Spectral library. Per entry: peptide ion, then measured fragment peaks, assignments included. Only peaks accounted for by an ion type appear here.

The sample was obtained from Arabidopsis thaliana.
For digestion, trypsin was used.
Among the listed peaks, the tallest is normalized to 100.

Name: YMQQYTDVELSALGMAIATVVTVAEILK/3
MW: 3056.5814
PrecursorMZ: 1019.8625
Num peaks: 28
147.112 5 y1
185.127 9 internal AL
257.122 11 internal QQ
260.104 10 internal MQ
260.195 5 y2
267.115 10 a2
295.110 5 b2
373.278 6 y3
423.166 7 b3
502.320 17 y4
551.225 20 b4
573.356 20 y5
672.426 20 y6
714.284 19 b5
773.476 32 y7
872.539 88 y8
930.360 17 b7
971.598 30 y9
1029.419 35 b8
1072.655 73 y10
1143.691 100 y11
1158.467 42 b9
1256.775 50 y12
1271.558 16 b10
1327.804 30 y13
1358.582 6 b11
1411.624 13 b12-H2O
1515.863 35 y15
Est. probability: 99%

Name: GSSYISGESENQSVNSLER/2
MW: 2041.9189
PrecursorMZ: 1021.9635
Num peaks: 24
175.118 6 y1
214.081 6 b3-H2O
304.160 4 y2
367.158 9 a4
377.143 12 b4-H2O
395.154 8 b4
417.243 3 y3
480.243 8 a5
490.228 4 b5-H2O
504.275 9 y4
508.235 3 b5
618.318 18 y5
717.385 6 y6
804.420 18 y7
932.473 10 y8
1046.513 19 y9
1175.562 10 y10
1245.563 3 y11-NH3
1262.589 42 y11
1391.635 13 y12
1448.650 49 y13
1517.665 12 y14-H2O
1535.683 100 y14
1648.766 21 y15
Est. probability: 99%

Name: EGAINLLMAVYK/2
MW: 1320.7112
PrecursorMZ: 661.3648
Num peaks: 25
147.112 10 y1
169.060 11 b2-H2O
187.071 25 b2
200.138 6 internal IN-CO
228.133 18 internal IN
240.097 12 b3-H2O
258.107 41 b3
302.151 8 internal MAV
310.174 40 y2
316.169 9 internal LMA
341.216 18 internal INL
353.181 11 b4-H2O
409.240 16 y3
415.234 6 internal LMAV
467.218 15 b5-H2O
468.206 8 b5-NH3
472.254 7 internal NLLM
480.276 26 y4
580.304 23 b6-H2O
611.318 45 y5
724.402 64 y6
837.485 40 y7
934.498 12 y8-NH3
951.527 100 y8
1064.608 22 y9
Est. probability: 99%

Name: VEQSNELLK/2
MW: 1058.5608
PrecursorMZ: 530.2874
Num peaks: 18
147.112 43 y1
201.122 81 a2
229.117 43 b2
244.092 10 internal NE
260.196 37 y2
331.124 11 internal SNE
357.175 7 b3
373.279 12 y3
407.223 9 y7-H2O^2+
444.205 12 b4
502.323 7 y4
521.285 7 p-H2O^2+
616.363 15 y5
703.397 76 y6
813.445 31 y7-H2O
814.424 67 y7-NH3
831.450 100 y7
960.496 61 y8
Est. probability: 99%

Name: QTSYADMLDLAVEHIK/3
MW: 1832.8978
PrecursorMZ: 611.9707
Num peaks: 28
147.112 4 y1
201.124 15 internal LD-CO
229.117 12 internal LD
247.074 10 internal DM
251.149 8 internal HI
260.196 4 y2
267.107 14 internal EH
318.110 9 internal ADM
350.132 11 internal YAD
360.156 11 internal DML
366.175 12 internal VEH
397.251 29 y3
437.215 17 internal AVEH
463.181 12 b4-NH3
526.294 30 y4
533.232 5 b5-H2O
625.363 54 y5
648.257 68 b6-H2O
666.272 16 b6
677.851 7 y12^2+
696.400 95 y6
779.297 42 b7-H2O
797.312 10 b7
809.482 46 y7
924.507 100 y8
1025.416 5 b9
1037.590 31 y9
1283.653 9 y11
Est. probability: 99%

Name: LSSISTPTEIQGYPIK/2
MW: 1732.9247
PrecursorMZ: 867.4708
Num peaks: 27
147.112 3 y1
173.126 8 a2
183.113 4 b2-H2O
201.123 9 b2
270.144 29 b3-H2O
284.160 3 internal IST-H2O
288.154 9 b3
302.170 2 internal IST
328.150 3 internal PTE
353.182 3 internal EIQ-H2O
357.249 16 y3
371.191 4 internal EIQ
373.243 6 a4
383.227 7 b4-H2O
401.237 2 b4
520.311 2 y4
571.310 3 b6-H2O
573.315 9 y10^2+
577.334 10 y5
623.834 2 y11^2+
705.393 5 y6
818.478 6 y7
947.515 3 y8
1048.563 4 y9
1145.617 100 y10
1246.664 22 y11
1333.695 54 y12
Est. probability: 99%